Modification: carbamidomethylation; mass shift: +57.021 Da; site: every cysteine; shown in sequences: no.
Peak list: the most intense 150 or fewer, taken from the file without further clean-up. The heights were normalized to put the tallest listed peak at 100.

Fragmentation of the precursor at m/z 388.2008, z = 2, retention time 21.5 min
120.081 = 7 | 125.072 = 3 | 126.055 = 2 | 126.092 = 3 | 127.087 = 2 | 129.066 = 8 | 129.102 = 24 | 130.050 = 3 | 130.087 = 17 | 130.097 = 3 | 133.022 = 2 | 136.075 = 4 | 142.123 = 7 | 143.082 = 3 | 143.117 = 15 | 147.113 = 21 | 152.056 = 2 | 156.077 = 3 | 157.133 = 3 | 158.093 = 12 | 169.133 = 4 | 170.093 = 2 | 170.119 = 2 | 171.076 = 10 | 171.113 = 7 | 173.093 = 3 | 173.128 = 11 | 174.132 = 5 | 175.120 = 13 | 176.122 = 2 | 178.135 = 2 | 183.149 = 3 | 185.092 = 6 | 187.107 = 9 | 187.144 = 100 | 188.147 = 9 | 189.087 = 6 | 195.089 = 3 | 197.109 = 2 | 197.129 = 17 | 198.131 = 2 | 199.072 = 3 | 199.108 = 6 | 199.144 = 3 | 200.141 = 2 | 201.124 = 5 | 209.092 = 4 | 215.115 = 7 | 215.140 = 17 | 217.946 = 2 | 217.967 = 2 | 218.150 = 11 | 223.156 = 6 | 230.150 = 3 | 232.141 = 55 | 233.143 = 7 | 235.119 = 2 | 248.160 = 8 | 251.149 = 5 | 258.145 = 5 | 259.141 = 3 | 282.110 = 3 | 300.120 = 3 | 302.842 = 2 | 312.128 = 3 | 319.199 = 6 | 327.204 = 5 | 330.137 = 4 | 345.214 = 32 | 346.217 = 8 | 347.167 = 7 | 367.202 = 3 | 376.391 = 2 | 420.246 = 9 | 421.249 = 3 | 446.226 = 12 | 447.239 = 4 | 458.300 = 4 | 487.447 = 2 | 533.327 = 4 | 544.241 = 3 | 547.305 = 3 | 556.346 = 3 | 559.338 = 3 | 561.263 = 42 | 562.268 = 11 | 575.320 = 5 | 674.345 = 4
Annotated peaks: 175.120 [y1]; 232.141 [y2]; 347.167 [y3]; 561.263 [y5]; 674.345 [y6]; 215.140 [b2]; 158.093 [y1-NH3]; 215.115 [y2-NH3]; 330.137 [y3-NH3]; 544.241 [y5-NH3]; 197.129 [b2-H2O]; 187.144 [a2]; 176.122 [y1 M+1]; 188.147 [a2 M+1]; 198.131 [b2-H2O M+1]; 233.143 [y2 M+1]; 562.268 [y5 M+1]
Call: TLDVDGR
Confidence in the match: high, 95%
Mods: none
Elemental formula: C31H54N10O13
Monoisotopic mass: 774.3872 Da
Mass error: -0.2 ppm
Explained intensity: 44%
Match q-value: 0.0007
Species: Proteus mirabilis
Measured neutral mass: 774.387 Da

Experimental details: Species in the dataset: Candida albicans and Proteus mirabilis HI4320. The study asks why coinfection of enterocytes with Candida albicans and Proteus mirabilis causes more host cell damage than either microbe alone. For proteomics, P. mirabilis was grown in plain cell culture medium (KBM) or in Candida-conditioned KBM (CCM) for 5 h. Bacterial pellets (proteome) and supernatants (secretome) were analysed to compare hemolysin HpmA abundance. Recorded for this sample: strain: HI4320; medium: KBM cell culture medium; treatment: none (unconditioned medium); time: 5 h. For digestion, trypsin was used. Instrument: Q Exactive HF.